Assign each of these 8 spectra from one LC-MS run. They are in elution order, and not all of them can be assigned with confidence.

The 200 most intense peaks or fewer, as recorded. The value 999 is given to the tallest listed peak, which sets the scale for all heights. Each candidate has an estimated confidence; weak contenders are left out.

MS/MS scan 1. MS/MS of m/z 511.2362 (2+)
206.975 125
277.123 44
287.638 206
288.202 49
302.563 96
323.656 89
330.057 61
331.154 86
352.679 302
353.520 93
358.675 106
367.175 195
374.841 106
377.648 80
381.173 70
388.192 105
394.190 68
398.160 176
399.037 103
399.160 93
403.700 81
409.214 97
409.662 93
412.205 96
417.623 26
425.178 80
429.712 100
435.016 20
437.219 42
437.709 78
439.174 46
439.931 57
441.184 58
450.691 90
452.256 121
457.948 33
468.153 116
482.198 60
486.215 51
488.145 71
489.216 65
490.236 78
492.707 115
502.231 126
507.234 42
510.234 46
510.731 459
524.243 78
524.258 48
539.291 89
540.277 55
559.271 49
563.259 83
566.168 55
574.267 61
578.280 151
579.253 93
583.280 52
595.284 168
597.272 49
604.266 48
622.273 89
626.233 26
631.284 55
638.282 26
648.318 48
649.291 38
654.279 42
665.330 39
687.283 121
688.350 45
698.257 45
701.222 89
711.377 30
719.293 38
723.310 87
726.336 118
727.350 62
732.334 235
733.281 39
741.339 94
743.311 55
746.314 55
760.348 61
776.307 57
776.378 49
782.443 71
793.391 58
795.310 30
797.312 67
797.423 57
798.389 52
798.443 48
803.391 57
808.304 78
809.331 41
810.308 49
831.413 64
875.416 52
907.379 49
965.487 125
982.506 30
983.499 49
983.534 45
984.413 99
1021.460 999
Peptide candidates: {"ASHEGIHAAE": "medium, 75%"}
Precursor neutral mass: 1020.458 Da
Fragment annotation:
mz,ion
540.277,y5
726.336,y7
425.178,b4
482.198,b5
595.284,b6
732.334,b7
803.391,b8
437.709,b9++
502.231,p-H2O++

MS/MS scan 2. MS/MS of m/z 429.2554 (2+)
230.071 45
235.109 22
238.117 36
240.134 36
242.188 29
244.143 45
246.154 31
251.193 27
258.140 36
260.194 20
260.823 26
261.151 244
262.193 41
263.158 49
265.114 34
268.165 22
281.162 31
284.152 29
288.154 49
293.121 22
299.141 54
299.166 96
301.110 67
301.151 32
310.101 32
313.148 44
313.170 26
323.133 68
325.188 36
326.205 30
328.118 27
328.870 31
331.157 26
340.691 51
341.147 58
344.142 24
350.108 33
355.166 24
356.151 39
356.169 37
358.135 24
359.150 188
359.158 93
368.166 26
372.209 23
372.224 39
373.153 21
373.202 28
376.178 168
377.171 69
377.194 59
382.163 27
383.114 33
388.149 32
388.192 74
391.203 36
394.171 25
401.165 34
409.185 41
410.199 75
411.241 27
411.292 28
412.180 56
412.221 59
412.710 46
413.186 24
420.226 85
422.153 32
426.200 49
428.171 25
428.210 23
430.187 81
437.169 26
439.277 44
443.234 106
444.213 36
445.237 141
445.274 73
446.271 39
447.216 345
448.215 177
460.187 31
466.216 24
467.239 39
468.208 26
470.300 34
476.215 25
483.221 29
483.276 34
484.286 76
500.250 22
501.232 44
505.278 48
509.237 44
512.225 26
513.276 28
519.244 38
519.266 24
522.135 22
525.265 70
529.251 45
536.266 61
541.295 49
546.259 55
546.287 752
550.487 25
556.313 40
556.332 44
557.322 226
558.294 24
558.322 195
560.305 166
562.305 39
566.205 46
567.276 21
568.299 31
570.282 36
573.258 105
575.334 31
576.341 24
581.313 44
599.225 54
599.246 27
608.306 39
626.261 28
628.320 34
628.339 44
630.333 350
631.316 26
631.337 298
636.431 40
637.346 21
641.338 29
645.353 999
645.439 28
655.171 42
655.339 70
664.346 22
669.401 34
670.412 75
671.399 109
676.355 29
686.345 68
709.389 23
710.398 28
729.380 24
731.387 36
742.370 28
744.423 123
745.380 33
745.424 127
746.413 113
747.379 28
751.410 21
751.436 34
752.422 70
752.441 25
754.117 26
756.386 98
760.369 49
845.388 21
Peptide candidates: {"IVVVADNK": "high, 99%"}
Precursor error: -6.5 ppm; Backbone bonds with an ion: 6 of 7; From protein: Histidinol dehydrogenase (hisD, Q9A5V1); Taxon: Caulobacter vibrioides; Precursor neutral mass: 856.496 Da; Specificity: one end was not made by the enzyme
Fragment annotation:
mz,ion
261.151,y2
376.178,y3
447.216,y4
546.287,y5
645.353,y6
744.423,y7
411.292,b4
359.158,y3-NH3
529.251,y5-NH3
628.339,y6-NH3
301.110,int. ADN
448.215,y4 iso1

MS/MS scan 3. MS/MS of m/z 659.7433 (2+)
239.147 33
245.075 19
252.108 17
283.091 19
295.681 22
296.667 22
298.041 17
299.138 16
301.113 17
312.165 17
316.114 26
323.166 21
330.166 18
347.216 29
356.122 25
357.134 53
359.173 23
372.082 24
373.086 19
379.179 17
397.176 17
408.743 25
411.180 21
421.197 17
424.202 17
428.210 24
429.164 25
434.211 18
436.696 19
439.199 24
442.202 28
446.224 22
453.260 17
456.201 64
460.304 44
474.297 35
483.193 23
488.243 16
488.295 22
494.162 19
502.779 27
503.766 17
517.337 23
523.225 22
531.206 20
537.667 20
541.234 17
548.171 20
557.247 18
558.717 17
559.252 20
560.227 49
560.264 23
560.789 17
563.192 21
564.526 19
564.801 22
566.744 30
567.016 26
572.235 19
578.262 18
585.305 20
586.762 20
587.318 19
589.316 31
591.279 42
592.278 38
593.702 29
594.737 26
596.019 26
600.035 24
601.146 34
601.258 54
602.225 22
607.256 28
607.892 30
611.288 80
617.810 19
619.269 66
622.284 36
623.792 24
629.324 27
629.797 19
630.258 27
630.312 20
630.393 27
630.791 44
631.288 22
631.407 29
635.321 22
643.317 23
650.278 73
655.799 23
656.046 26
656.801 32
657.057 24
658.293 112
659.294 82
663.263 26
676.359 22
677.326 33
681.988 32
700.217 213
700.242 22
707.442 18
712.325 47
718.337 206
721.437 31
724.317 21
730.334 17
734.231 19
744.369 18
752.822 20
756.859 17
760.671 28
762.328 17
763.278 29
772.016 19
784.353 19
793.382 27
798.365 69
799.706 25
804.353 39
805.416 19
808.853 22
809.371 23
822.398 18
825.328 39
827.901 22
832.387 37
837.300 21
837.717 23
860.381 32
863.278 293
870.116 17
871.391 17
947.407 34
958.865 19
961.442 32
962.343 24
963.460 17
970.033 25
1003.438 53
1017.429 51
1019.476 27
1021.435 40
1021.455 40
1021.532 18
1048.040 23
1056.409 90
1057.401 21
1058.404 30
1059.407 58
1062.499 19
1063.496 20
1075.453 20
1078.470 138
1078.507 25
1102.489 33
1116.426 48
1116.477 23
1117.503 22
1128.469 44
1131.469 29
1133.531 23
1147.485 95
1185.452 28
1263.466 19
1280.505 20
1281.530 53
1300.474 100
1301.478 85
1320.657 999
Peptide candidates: {"DSGPVYVNDAED and a potassium ion in place of a proton (+37.956 Da), position not fixed by the fragments": "fairly high, 90%"}
From protein: Large ribosomal subunit protein bL17 (rplQ, B8H4G0); Taxon: Caulobacter vibrioides; Precursor neutral mass: 1317.472 Da
Fragment annotation:
mz,ion
372.082,y3
601.146,y5
700.217,y6
863.278,y7
962.343,y8
1059.407,y9
1116.426,y10
357.134,b4
456.201,b5
619.269,b6
718.337,b7
832.387,b8
947.407,b9
1147.485,b11
1185.452,y11-H2O
601.258,b6-H2O
428.210,a5
591.279,a6
301.113,int. NDA
316.114,int. DAE

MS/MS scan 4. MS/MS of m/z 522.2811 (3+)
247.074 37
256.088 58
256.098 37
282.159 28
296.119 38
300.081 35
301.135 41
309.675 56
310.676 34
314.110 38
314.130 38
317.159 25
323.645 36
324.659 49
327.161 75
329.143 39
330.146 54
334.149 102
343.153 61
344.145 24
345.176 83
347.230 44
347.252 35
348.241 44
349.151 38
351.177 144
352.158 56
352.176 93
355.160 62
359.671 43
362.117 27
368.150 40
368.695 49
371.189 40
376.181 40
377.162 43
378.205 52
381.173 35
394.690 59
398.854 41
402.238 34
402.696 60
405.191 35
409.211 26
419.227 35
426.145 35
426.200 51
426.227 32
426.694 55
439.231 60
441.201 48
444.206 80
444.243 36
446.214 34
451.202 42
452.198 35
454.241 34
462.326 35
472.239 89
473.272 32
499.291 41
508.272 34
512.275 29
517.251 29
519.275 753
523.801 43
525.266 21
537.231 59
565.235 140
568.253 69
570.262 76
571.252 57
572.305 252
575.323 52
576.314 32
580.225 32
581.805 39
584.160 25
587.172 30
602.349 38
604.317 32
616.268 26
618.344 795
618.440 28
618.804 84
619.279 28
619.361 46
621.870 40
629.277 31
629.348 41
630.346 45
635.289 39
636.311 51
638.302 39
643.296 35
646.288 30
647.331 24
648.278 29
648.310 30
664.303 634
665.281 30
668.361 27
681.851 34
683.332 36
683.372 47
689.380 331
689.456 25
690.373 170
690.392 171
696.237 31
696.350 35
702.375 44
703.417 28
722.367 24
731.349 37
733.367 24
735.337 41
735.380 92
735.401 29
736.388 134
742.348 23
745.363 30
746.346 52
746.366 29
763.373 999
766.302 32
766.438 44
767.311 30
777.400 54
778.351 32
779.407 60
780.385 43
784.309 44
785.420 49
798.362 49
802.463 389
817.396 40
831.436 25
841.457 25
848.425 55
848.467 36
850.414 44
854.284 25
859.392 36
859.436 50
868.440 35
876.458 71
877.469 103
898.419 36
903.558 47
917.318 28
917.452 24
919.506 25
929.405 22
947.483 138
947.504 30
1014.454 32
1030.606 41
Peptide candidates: {"VNHPSQ(+0.98)VLAVGDTVK": "medium, 75%", "VN(+0.98)HPSQVLAVGDTVK": "very low, 20%"}
From protein: 30S ribosomal protein S1 (CCNA_03702, A0A0H3CCW5); Taxon: Caulobacter vibrioides; Precursor neutral mass: 1563.821 Da
Fragment annotation (first sequence):
mz,ion
347.230,y3
519.275,y5
618.344,y6
309.675,y6++
689.380,y7
802.463,y8
351.177,b3
664.303,b6
763.373,b7
876.458,b8
947.483,b9
444.243,y4-H2O
334.149,b3-NH3
517.251,b5-H2O
646.288,b6-H2O
745.363,b7-H2O
746.346,b7-NH3
859.436,b8-NH3
636.311,a6
735.380,a7
746.366,b7-H2O iso1

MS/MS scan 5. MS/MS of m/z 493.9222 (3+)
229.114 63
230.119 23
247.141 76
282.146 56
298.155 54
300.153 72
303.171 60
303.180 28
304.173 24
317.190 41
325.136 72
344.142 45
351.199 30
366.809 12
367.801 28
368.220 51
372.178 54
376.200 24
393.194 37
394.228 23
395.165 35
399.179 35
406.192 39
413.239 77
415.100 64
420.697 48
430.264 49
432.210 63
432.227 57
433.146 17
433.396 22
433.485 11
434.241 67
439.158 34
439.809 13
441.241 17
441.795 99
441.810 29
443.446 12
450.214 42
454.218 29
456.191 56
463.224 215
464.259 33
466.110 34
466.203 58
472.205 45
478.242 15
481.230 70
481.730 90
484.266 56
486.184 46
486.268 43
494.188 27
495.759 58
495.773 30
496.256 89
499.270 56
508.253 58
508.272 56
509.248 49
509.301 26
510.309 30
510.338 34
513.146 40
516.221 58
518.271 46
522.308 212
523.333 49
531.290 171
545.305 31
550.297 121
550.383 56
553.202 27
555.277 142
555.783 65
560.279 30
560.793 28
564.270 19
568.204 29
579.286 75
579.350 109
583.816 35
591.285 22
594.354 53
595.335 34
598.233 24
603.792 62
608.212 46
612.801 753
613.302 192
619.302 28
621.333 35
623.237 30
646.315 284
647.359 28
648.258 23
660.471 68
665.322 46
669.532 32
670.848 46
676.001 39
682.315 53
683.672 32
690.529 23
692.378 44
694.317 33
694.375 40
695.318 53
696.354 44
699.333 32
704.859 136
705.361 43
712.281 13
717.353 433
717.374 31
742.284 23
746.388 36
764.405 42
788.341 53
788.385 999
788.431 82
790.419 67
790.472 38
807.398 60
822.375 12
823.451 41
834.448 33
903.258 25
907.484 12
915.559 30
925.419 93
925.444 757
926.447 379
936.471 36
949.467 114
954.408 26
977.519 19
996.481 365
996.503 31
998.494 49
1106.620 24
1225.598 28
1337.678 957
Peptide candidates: {"AALDLAHAADVEGAR": "high, 99%"}
Precursor error: -2.0 ppm; Backbone bonds with an ion: 12 of 14; From protein: Glucose-6-phosphate isomerase (pgi, B8GY92); Taxon: Caulobacter vibrioides; Precursor neutral mass: 1478.745 Da; Specificity: one end was not made by the enzyme
Fragment annotation:
mz,ion
303.180,y3
432.227,y4
531.290,y5
646.315,y6
717.353,y7
788.385,y8
925.444,y9
463.224,y9++
996.481,y10
555.277,y11++
612.801,y12++
1337.678,y13
704.859,y14++
692.378,b7
834.448,b9
949.467,b10
699.333,y7-H2O
454.218,y9-H2O++
603.792,y12-H2O++
696.354,y14-NH3++
300.153,int. ALD
344.142,int. DVE
395.165,int. HAAD
413.239,int. ALDL
555.783,y11++ iso1
613.302,y12++ iso1
705.361,y14++ iso1
926.447,y9 iso1

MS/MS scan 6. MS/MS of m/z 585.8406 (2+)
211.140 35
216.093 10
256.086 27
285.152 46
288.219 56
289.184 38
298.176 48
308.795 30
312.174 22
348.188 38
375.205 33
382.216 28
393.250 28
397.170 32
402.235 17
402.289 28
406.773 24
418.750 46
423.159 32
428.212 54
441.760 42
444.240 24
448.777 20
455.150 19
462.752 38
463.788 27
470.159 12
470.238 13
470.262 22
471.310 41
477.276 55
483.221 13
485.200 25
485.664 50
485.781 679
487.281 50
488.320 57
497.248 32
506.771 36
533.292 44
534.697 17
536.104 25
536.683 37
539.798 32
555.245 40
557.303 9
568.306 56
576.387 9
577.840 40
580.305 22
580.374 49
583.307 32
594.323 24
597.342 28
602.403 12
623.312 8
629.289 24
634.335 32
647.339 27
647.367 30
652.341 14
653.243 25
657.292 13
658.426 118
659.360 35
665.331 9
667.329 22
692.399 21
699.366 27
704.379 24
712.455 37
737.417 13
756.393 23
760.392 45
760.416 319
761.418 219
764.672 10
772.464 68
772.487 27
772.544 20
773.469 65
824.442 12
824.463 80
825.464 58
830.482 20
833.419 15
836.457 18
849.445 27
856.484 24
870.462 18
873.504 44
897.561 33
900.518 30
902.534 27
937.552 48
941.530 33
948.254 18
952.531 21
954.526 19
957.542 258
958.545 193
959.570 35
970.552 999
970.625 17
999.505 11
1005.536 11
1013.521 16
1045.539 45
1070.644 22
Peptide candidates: {"TVPIINGLTDK": "high, 99%"}
Precursor error: +0.9 ppm; Backbone bonds with an ion: 5 of 10; From protein: Ornithine carbamoyltransferase (argF, Q9A653); Taxon: Caulobacter vibrioides; Precursor neutral mass: 1169.667 Da; Specificity: one end was not made by the enzyme
Fragment annotation:
mz,ion
533.292,y5
647.339,y6
760.416,y7
873.504,y8
970.552,y9
485.781,y9++
298.176,b3
856.484,y8-NH3
393.250,b4-H2O
761.418,y7 iso1

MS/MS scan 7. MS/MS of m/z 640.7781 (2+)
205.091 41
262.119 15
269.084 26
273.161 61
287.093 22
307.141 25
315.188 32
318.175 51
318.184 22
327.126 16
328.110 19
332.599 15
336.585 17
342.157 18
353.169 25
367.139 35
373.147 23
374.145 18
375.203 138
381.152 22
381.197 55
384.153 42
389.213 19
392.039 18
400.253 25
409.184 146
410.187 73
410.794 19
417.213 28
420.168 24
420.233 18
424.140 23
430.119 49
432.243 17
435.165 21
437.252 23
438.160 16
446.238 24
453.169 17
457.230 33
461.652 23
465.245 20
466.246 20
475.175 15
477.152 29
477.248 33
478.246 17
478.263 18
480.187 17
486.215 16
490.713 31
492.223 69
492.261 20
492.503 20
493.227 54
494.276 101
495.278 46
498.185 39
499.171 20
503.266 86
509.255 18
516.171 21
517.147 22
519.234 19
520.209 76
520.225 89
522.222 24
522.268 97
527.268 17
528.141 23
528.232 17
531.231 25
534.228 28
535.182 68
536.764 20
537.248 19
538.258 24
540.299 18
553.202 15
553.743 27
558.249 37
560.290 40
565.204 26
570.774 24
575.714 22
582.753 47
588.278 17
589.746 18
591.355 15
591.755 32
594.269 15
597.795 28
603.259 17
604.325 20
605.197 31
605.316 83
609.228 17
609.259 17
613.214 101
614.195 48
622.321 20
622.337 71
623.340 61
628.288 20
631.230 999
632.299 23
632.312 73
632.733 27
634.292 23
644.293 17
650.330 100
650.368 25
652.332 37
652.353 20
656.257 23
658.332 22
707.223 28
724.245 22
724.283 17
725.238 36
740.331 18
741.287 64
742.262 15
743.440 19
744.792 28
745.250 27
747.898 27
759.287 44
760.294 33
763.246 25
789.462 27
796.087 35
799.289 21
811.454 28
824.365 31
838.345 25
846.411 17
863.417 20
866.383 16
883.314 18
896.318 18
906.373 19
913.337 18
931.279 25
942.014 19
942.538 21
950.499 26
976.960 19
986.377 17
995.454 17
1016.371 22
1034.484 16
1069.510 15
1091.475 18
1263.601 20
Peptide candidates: {"GFGFIQPDNGGGD": "medium, 70%"}
Precursor neutral mass: 1279.542 Da
Fragment annotation:
mz,ion
631.230,y7
759.287,y8
262.119,b3
409.184,b4
522.268,b5
650.330,b6
287.093,y4-H2O
516.171,y6-H2O
517.147,y6-NH3
613.214,y7-H2O
614.195,y7-NH3
742.262,y8-NH3
632.312,b6-H2O
494.276,a5
327.126,int. PDN
384.153,int. PDNG
389.213,int. FIQ
446.238,int. GFIQ
465.245,int. FGFI
410.187,b4 iso1
495.278,a5 iso1
760.294,y8 iso1

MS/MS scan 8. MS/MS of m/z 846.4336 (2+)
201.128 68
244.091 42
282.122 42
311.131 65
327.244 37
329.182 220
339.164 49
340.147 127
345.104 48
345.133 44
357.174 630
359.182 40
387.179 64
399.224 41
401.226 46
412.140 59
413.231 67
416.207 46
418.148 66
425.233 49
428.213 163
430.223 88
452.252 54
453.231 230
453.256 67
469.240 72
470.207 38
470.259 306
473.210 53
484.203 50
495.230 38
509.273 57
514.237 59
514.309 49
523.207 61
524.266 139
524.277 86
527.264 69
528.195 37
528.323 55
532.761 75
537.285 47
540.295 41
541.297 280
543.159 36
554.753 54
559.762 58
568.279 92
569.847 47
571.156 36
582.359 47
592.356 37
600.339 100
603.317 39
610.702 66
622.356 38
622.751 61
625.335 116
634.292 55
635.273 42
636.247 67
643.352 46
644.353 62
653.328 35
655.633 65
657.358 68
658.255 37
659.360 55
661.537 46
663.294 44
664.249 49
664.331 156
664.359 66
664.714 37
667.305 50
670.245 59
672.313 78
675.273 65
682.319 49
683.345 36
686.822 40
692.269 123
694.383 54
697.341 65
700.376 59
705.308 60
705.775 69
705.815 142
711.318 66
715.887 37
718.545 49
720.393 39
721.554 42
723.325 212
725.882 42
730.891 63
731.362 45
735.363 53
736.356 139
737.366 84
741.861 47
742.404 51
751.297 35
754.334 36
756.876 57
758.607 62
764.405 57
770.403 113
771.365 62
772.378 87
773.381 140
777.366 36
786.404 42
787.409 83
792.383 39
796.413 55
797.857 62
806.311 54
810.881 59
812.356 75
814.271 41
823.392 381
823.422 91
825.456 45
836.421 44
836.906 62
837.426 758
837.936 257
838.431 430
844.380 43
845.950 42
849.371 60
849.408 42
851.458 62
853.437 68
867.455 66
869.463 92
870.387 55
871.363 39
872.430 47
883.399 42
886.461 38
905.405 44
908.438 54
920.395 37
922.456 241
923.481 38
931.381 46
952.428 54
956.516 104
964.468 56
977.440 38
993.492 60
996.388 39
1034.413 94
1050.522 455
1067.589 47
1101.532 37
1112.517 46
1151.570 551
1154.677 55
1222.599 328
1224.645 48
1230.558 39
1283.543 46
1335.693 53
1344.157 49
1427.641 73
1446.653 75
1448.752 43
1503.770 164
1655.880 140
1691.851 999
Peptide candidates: {"QDIIATGAVSGDELFR": "high, 99%"}
Precursor error: +0.0 ppm; Backbone bonds with an ion: 9 of 15; From protein: TonB-dependent outer membrane receptor (CCNA_01034, A0A0H3C8G9); Taxon: Caulobacter vibrioides; Precursor neutral mass: 1690.853 Da; Specificity: one end was not made by the enzyme
Fragment annotation:
mz,ion
736.356,y6
823.392,y7
922.456,y8
993.492,y9
1050.522,y10
1151.570,y11
1222.599,y12
1335.693,y13
1448.752,y14
244.091,b2
357.174,b3
470.259,b4
541.297,b5
770.403,b8
869.463,b9
956.516,b10
715.887,y14-H2O++
773.381,y15-H2O++
339.164,b3-H2O
340.147,b3-NH3
452.252,b4-H2O
453.231,b4-NH3
524.277,b5-NH3
851.458,b9-H2O
329.182,a3
742.404,a8
837.426,p-H2O++
1691.851,p
837.936,p-H2O++ iso1
838.431,p-H2O++ iso2

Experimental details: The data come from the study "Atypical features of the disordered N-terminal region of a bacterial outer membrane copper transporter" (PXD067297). Organism of origin: Caulobacter vibrioides NA1000. Caulobacter vibrioides strains with mutated or truncated PcoB (outer membrane copper transporter) and PcoA were compared by proteomics of periplasmic/outer membrane fractions. The study asks how the PcoB N-terminal domain affects PcoA and PcoB abundance and stability. Conditions of this sample: strain: NA1000; medium: PYE. The proteins had been digested by trypsin. The instrument in this experiment was timsTOF Pro.